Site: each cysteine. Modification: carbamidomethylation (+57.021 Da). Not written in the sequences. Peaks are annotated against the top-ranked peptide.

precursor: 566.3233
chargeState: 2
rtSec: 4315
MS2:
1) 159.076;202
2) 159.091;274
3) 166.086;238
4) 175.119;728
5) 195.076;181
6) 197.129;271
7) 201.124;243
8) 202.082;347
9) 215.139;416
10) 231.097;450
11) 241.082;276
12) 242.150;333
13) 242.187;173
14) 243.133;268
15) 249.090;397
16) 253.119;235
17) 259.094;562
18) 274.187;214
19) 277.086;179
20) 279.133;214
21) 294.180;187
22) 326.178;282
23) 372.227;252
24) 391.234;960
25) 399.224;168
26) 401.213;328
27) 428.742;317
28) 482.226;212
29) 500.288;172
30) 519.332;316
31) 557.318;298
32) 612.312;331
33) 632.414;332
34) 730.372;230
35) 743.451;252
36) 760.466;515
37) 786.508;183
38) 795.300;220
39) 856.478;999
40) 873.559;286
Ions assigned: y2 +FK 294.180; y3 +P 391.234; y4 +K 519.332; y5 +L 632.414; y6 +Q 760.466; y7 +I 873.559; b2 +EE 259.094; y6-NH3 743.451; y6-NH3^2 372.227; b2-H2O 241.082; b4-H2O 482.226; a2 231.097; parent-H2O^2 557.318
Best match: EEIQLKPFK
How sure: 0.99
Modified residues: none | Formula: C53H86N12O15 | Calculated mass: 1130.6336 Da | Precursor mass error: -1.3 ppm | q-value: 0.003 | Organism: Aquifex aeolicus | Peptide ends: one end was not made by the enzyme | Order taken from the database: F8-K9

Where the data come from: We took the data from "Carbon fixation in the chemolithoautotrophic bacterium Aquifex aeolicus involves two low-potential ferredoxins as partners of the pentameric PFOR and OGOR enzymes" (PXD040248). This sample is of Aquifex aeolicus origin. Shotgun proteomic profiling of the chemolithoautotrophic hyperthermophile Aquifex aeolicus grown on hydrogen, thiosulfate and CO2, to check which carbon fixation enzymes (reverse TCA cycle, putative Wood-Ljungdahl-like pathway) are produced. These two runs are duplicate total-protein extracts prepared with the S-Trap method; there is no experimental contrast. Experimental condition: strain: VF5; material: cells; medium: SME mineral medium with thiosulfate under H2/CO2; time: late exponential phase; extract: total protein extract (5% SDS), S-Trap digestion. Digest: trypsin. Note that the data were acquired on Q Exactive with HCD fragmentation.